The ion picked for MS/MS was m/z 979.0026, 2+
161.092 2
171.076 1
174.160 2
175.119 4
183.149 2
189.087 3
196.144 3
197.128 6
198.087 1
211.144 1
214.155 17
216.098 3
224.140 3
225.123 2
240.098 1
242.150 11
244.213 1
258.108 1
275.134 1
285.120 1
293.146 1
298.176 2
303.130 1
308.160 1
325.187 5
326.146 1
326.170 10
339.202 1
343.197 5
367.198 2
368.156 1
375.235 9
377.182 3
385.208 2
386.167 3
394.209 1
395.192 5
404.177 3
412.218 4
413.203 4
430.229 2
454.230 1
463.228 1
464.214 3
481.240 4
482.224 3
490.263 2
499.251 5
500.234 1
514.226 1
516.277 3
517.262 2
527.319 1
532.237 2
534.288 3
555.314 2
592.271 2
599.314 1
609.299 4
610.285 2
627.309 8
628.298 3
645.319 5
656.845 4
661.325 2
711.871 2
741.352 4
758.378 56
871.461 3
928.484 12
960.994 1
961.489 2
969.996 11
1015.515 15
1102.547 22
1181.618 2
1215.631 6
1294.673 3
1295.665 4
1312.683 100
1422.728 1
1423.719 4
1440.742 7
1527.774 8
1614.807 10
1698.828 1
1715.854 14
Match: QITSSQPLSSGLPGNDSLR
Reliability: 0.99
Not ruled out: none in contention
Modified residues: none
Precursor mass error: -0.3 ppm
Matched intensity: 86%
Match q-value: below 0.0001
From protein: F-actin-capping protein subunit alpha (EHI_033740, C4M3N6)
Residues: 96-114
Species: Entamoeba histolytica
Residues the ladder does not order: Q1-I2, G14-N15, S17-L18
Annotated peaks:
- internal TS-CO, 161.092
- internal TS-H2O, 171.076
- y1, 175.119
- internal PL-CO, 183.149
- internal TS, 189.087
- internal SQ-H2O, 198.087
- internal PL, 211.144
- a2, 214.155
- internal SQ, 216.098
- b2-H2O, 224.140
- b2-NH3, 225.123
- b2, 242.150
- internal SSQ-H2O, 285.120
- internal PLS, 298.176
- internal SSQ, 303.130
- b3-H2O, 325.187
- b3-NH3, 326.170
- internal QPL, 339.202
- b3, 343.197
- y3, 375.235
- internal PLSS, 385.208
- internal TSSQ, 404.177
- b4-H2O, 412.218
- b4-NH3, 413.203
- b4, 430.229
- y4, 490.263
- b5-H2O, 499.251
- b5-NH3, 500.234
- b5, 517.262
- internal PLSSGL, 555.314
- y12-H2O 2+, 599.314
- b6-H2O, 627.309
- b6-NH3, 628.298
- b6, 645.319
- y13 2+, 656.845
- y6, 661.325
- y14-H2O 2+, 711.871
- y7-NH3, 741.352
- y7, 758.378
- y8, 871.461
- y9, 928.484
- precursor-H2O 2+, 969.996
- y10, 1015.515
- y11, 1102.547
- b12-H2O, 1181.618
- y12, 1215.631
- y13-H2O, 1294.673
- y13-NH3, 1295.665
- y13, 1312.683
- y14-H2O, 1422.728
- y14-NH3, 1423.719
- y14, 1440.742
- y15, 1527.774
- y16, 1614.807
- y17-NH3, 1698.828
- y17, 1715.854

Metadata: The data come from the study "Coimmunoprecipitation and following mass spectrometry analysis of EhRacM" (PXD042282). In terms of species, the sample is from Entamoeba histolytica HM-1:IMSS. Experimental condition: strain: HM-1:IMSS; material: trophozoites; genotype: empty vector (pEhEx-HA mock); treatment: DSP crosslinking; medium: BIS medium; extract: anti-HA co-immunoprecipitation eluate. Digest: trypsin. These spectra were measured on Orbitrap Fusion Lumos.